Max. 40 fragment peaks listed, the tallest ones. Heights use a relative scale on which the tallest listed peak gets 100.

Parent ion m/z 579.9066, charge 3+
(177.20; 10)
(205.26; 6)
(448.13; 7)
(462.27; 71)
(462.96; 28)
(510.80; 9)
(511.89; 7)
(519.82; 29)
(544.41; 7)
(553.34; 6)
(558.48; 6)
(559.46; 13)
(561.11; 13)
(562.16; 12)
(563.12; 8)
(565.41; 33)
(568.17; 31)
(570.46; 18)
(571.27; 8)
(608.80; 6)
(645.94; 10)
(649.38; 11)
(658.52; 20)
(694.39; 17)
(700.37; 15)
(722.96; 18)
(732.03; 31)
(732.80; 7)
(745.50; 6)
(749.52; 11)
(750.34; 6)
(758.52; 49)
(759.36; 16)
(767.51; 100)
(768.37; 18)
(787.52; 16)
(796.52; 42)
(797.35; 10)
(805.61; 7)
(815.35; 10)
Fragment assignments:
| m/z | ion |
|---|---|
| 767.51 | y(13)^2+ |
| 462.27 | b(8)^2+ |
| 758.52 | y(13)-18^2+ |
| 796.52 | b(14)^2+ |
| 732.03 | y(12)^2+ |
| 519.82 | b(9)^2+ |
| 658.52 | y(11)^2+ |
| 722.96 | y(12)-18^2+ |
| 787.52 | b(14)-18^2+ |
| 700.37 | y(6) |
| 561.11 | y(14)^3+ |
| 649.38 | y(11)-18^2+ |
| 815.35 | y(7) |
| 645.94 | b(11)^2+ |
| 177.20 | a(2) |
| 510.80 | b(9)-18^2+ |
| 448.13 | y(4) |
| 608.80 | y(10)^2+ |
| 205.26 | b(2) |
| 558.48 | y(9)^2+ |
Hits:
1. GFAFVTFDDHDSVDK + a calcium ion in place of two protons (+37.947 Da) (site open) 0.90
Precursor neutral mass: 1736.698 Da

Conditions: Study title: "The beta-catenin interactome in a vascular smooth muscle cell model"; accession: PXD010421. The sample comes from Rattus norvegicus. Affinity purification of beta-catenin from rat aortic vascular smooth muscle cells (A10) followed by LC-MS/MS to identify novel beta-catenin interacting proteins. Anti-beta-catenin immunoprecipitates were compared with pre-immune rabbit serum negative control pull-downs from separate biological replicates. Protease used: trypsin. Mass spectrometer: LTQ Orbitrap Elite. Fragmentation method: CID. Low-resolution MS/MS; allow 0.5 m/z on fragment masses.